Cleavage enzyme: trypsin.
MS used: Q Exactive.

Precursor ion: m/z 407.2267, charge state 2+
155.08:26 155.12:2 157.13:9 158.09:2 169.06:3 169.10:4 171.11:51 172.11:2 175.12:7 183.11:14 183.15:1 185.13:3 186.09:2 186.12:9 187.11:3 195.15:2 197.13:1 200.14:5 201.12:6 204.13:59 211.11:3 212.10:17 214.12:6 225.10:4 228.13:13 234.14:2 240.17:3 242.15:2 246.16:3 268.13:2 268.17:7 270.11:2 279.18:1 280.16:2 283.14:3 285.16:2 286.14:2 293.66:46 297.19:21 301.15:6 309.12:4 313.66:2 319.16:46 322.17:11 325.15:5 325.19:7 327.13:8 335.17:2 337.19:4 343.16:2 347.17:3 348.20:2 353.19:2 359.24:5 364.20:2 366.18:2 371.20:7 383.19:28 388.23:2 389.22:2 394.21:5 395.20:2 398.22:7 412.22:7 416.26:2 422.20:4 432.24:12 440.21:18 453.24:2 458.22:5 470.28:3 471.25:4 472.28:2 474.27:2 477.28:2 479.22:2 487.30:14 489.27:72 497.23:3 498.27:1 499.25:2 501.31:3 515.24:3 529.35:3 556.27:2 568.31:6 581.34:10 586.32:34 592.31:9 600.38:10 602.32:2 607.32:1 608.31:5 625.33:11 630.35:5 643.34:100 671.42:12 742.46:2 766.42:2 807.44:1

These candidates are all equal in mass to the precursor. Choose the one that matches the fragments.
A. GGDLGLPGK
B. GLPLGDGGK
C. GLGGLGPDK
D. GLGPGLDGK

The answer is GLGPGLDGK, option D.

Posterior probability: 0.99
Assignments: {"155.08": "internal GP", "171.11": "b2", "186.12": "y2-H2O", "187.11": "y2-NH3", "200.14": "a3", "204.13": "y2", "212.10": "internal GPG", "228.13": "b3", "268.17": "internal LGP", "286.14": "internal GLD", "293.66": "y6++", "297.19": "a4", "301.15": "y3-H2O", "313.66": "y7-NH3++", "319.16": "y3", "322.17": "y7++", "325.19": "b4", "343.16": "internal GLDG", "364.20": "b5-H2O", "383.19": "internal PGLD", "398.22": "parent-H2O++", "432.24": "y4", "440.21": "internal PGLDG", "471.25": "y5-H2O", "477.28": "b6-H2O", "489.27": "y5", "568.31": "y6-H2O", "586.32": "y6", "592.31": "b7-H2O", "625.33": "y7-H2O", "643.34": "y7"}